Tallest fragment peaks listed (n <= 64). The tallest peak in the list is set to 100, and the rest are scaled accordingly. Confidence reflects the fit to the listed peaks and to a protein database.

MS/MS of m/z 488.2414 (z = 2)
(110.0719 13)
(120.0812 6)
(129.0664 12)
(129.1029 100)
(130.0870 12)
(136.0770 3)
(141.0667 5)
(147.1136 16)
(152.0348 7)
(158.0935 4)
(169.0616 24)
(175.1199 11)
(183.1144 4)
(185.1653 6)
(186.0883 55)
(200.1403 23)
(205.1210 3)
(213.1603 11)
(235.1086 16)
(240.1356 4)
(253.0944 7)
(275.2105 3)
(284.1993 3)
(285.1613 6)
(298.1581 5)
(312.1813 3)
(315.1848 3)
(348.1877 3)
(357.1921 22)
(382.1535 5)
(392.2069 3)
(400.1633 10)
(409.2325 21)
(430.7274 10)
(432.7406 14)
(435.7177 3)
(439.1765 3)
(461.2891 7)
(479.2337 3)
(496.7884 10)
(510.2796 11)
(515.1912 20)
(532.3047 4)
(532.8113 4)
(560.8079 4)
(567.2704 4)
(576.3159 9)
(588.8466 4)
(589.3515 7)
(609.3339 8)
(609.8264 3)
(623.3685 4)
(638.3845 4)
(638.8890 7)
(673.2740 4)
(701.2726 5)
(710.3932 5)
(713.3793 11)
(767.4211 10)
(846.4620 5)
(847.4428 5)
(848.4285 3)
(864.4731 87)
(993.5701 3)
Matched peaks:
147.1136 y1
275.2105 y2
461.2891 y3
576.3159 y4
713.3793 y5
357.1921 y5^2
430.7274 y6^2
400.1633 b3
515.1912 b4
701.2726 b5
129.1029 y1-18
130.0870 y1-17
348.1877 y5-18^2
382.1535 b3-18
235.1086 a2
673.2740 a5
479.2337 prec-18^2
439.1765 internal HDW
567.2704 internal HDWK
110.0719 imm H
120.0812 imm F
Suggested sequence: DFHDWKK [99%]
Chemical formula: C46H62N12O12 | Calculated monoisotopic mass: 974.4610 Da | Precursor mass error: +7.4 ppm | Bond coverage: 6 of 6 | Source protein: Penicillin-binding protein 2 (mrdA, A0A4P6HP39) | Location: 355-361 | Observed mass: 974.468 Da | Order taken from the database: none
Another precursor seems to contribute: GQVLAKPGSITPHR [z=3] - y1 175.1199, b2 186.0883, y2 312.1813, y3 409.2325, y4 510.2796, y5 623.3685, y6 710.3932, y7 767.4211, y8 864.4731

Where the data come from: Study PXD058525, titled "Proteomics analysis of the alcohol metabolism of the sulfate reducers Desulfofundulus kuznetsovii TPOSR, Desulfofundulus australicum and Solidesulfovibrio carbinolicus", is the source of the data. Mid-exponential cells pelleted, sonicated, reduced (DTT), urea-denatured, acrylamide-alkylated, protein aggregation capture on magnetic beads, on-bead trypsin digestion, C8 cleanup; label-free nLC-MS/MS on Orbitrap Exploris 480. Sample conditions: material: cells; genotype: wild type; treatment: electron donor: ethanol; dose: 20 mM; medium: sulfate basal medium with cobalt and vitamin B12; time: mid-exponential phase. The digest was prepared with trypsin. Fragment spectra were generated by HCD and measured on Orbitrap Exploris 480.